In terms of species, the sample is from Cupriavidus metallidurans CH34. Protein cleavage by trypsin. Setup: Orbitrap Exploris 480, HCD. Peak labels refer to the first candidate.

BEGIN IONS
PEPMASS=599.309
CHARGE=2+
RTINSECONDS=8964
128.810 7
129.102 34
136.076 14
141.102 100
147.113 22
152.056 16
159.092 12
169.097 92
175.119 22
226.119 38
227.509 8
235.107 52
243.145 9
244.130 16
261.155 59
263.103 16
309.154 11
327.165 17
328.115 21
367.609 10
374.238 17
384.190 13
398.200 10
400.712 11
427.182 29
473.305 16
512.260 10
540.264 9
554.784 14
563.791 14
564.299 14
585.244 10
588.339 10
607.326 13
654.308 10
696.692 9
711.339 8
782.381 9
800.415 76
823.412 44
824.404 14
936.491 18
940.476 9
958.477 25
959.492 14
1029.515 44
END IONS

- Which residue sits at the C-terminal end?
  That is lysine (K).

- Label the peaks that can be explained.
  141.102 a2
169.097 b2
800.415 y7
261.155 y2
1029.515 y10
226.119 int(PAG)
129.102 y1-H2O
427.182 int(PDDV)
958.477 y9
147.113 y1
328.115 int(PDD)
374.238 y3
327.165 int(PAGT)
244.130 y2-NH3
473.305 y4
563.791 y11²⁺
554.784 y11-H2O²⁺
400.712 y7²⁺
588.339 y5
654.308 int(PDDVIN)
398.200 b5
940.476 y9-H2O
243.145 y2-H2O
540.264 int(PDDVI)

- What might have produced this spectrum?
  APAGTPDDVINK (0.99)

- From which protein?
  Extra-cytoplasmic Solute Receptor protein (bug, Q1LR19), residues 258 to 269.

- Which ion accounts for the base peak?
  m/z 141.102, ion a2, the first 2 residues (AP), charge 1+, minus CO.

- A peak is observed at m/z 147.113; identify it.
  The m/z 147.113 peak is y1, meaning the last residue (K), charge 1+.